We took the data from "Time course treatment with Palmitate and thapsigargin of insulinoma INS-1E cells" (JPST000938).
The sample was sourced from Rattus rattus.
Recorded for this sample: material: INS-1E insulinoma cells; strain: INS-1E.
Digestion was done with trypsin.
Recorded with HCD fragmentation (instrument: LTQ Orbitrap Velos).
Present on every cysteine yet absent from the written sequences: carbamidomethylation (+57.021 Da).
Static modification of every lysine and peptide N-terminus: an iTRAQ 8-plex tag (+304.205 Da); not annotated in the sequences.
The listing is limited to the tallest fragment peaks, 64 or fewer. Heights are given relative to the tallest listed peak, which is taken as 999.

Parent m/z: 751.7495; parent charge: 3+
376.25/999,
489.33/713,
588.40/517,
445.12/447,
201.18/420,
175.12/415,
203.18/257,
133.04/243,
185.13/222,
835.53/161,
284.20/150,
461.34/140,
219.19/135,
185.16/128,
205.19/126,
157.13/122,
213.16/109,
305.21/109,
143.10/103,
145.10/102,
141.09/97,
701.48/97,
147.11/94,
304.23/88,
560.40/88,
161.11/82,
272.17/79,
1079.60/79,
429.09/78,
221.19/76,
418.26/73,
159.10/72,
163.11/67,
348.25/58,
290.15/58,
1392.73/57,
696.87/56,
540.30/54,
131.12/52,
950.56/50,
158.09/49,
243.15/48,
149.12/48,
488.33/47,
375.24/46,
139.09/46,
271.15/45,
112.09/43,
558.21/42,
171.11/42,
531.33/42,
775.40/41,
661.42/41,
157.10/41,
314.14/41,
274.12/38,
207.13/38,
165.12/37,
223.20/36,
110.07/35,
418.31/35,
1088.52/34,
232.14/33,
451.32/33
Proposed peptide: AIVICPTDEDLKDR, 99%
PTMs: only the fixed ones
Formula: C83[13C]14H165N25[15N]2O31S
Calculated monoisotopic mass: 2252.2296 Da
Precursor error: -1.3 ppm
Explained intensity: 55%
Cleavages seen: 10 of 13
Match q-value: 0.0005
Protein: Heterogeneous nuclear ribonucleoprotein U-like 1 (Hnrnpul1, D4A962)
Protein positions: 530-543
Neutral mass: 2252.227 Da
Peak annotations:
- y1 +R, 175.12
- y2 +D, 290.15
- y4 +LK, 835.53
- y4++, 418.26
- y5 +D, 950.56
- y6 +E, 1079.60
- y6++, 540.30
- y9 +PTD, 1392.73
- y9++, 696.87
- b1 +A, 376.25
- b2 +I, 489.33
- b3 +V, 588.40
- b4 +I, 701.48
- y1-NH3, 158.09
- a1, 348.25
- a2, 461.34
- a3, 560.40
- int. IV-CO, 185.16
- int. IV, 213.16
- int. IC, 274.12
- int. PTD, 314.14
- int. PTDED, 558.21
- int. DLK, 661.42
- Imm-R-NH3, 112.09
- Imm-C(cam), 133.04
- whole tag, 305.21